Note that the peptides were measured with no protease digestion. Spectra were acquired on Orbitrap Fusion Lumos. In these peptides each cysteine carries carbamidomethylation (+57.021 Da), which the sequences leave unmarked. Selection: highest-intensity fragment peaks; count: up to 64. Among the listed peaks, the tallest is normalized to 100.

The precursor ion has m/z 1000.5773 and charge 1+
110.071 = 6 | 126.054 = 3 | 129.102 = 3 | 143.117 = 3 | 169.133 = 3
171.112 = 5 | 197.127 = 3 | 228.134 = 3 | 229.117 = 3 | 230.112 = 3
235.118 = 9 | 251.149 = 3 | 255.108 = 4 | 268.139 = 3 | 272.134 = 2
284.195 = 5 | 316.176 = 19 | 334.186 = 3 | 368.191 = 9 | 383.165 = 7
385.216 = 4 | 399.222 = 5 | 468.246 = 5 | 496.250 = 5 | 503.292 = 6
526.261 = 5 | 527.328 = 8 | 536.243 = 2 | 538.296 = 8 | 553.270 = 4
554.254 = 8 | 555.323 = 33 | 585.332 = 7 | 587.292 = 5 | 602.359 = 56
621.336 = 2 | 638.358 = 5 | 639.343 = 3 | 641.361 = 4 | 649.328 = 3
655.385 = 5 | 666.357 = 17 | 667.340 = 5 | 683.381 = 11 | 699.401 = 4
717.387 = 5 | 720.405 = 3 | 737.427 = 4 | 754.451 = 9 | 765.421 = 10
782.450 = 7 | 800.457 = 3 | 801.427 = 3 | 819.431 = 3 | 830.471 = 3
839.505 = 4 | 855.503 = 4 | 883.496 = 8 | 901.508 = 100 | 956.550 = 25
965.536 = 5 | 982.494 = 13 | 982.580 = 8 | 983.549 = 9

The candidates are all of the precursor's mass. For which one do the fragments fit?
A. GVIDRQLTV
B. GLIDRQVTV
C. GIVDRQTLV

Selected: B, GLIDRQVTV. Counting the matched b and y ions gives 2 for A, 10 for B and 3 for C.

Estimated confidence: 99%
Fragment annotation: a2+ = 143.117, b2+ = 171.112, b3+ = 284.195, IDR internal = 385.216, b4+ = 399.222, a5+ = 527.328, b5-NH3+ = 538.296, b5+ = 555.323, y5-NH3+ = 585.332, y5+ = 602.359, a6+ = 655.385, b6-NH3+ = 666.357, b6+ = 683.381, y6+ = 717.387, a7+ = 754.451, b7-NH3+ = 765.421, b7+ = 782.450, y7+ = 830.471, a8+ = 855.503, b8+ = 883.496, precursor-NH3+ = 983.549